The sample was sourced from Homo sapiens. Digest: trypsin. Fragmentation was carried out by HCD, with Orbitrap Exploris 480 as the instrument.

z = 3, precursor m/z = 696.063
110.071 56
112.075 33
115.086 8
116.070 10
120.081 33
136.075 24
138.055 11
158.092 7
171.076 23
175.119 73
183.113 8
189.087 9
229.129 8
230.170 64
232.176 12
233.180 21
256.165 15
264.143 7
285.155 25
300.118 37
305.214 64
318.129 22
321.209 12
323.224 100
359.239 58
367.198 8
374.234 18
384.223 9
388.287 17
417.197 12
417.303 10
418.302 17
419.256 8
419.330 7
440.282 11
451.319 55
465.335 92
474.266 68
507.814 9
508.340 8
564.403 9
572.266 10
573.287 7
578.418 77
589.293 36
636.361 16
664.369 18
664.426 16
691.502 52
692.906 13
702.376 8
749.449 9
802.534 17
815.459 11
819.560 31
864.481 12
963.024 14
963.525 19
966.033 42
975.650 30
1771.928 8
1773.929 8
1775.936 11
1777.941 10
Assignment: [TMTpro]-NK[TMTpro]YQELIN[Deamidated]DIAR (very strong)
Intensity explained: 28% | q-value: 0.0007 | Protein: Ras GTPase-activating-like protein IQGAP1 (IQGAP1, P46940) | Measured neutral mass: 2085.167 Da | Order taken from the database: K2-Y3, Q4-E5, I10-A11
Matched peaks: 175.119 y1 | 474.266 y4 | 305.214 intact tag | 359.239 y3 | 589.293 y5 | 136.075 immonium Y | 636.361 b5^2 | 692.906 b6^2 | 864.481 b9^2 | 815.459 y7 | 572.266 y5-NH3 | 507.814 b3^2 | 749.449 b7^2 | 229.129 y2-NH3 | 419.256 b1 | 702.376 y6 | 158.092 y1-NH3